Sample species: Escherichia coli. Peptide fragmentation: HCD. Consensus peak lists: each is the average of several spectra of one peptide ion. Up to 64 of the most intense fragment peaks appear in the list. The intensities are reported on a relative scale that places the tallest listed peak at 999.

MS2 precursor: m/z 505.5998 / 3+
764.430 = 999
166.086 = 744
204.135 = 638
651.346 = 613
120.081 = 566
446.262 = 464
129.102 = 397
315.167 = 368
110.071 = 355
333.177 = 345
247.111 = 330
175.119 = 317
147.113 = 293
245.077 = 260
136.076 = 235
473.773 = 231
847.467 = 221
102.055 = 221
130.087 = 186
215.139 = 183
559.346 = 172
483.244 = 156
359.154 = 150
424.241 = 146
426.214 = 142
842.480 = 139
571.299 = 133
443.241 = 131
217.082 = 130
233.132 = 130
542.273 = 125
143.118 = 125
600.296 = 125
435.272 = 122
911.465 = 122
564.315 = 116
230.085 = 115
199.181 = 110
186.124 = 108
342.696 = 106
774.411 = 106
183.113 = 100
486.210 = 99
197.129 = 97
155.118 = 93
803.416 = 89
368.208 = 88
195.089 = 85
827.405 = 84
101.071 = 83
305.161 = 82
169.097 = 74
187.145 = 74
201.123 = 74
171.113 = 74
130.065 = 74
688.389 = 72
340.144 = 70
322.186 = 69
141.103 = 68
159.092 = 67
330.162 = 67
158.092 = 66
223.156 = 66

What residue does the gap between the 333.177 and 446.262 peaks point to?
Gap of 113.085 observed, consistent with residue mass 113.084 for leucine or isoleucine (L/I).

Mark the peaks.
204.135 = y2, 446.262 = y4, 129.102 = y1-H2O, 315.167 = y3-H2O, 110.071 = imm(H), 333.177 = y3, 147.113 = y1, 136.076 = imm(Y), 102.055 = imm(E), 130.087 = y1-NH3, 559.346 = y5, 542.273 = b5, 186.124 = y2-H2O, 803.416 = y7, 827.405 = b8, 688.389 = y6, 340.144 = b3-H2O, 322.186 = HIA internal

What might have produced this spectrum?
YGHIAGIDEILEGK (firm)